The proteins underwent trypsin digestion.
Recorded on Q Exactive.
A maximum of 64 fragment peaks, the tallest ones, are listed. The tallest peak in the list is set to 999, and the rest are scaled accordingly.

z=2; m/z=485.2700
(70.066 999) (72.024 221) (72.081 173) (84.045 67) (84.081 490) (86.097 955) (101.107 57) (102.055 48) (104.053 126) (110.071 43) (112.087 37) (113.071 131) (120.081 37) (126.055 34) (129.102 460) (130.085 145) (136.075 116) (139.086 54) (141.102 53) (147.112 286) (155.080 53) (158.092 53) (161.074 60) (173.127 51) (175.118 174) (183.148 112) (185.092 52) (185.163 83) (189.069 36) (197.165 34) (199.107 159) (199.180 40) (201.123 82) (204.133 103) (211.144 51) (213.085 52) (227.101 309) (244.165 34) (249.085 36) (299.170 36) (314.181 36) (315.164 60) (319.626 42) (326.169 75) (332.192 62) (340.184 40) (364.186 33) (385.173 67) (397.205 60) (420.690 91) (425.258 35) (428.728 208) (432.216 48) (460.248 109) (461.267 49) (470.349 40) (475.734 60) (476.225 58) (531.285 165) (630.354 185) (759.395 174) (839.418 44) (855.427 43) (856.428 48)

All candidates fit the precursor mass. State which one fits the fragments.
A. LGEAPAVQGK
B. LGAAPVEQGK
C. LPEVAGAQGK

Answer: C
Series b and y, matched ions: 4 for A, 4 for B and 10 for C.

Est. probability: 99%
Identified fragments:
- imm. P, 70.066
- imm. V, 72.081
- imm. E-H2O, 84.045
- imm. K-NH3, 84.081
- imm. L/I, 86.097
- imm. K, 101.107
- imm. E, 102.055
- y1-H2O, 129.102
- y1-NH3, 130.085
- y1, 147.112
- a2, 183.148
- int(PE-CO), 199.107
- y2, 204.133
- b2, 211.144
- int(PE), 227.101
- int(VAGA), 299.170
- y3-H2O, 314.181
- y3-NH3, 315.164
- int(PEV), 326.169
- y3, 332.192
- b3, 340.184
- int(PEVA), 397.205
- y9++, 428.728
- y5, 460.248
- y6, 531.285
- y7, 630.354
- y8, 759.395
- y9-NH3, 839.418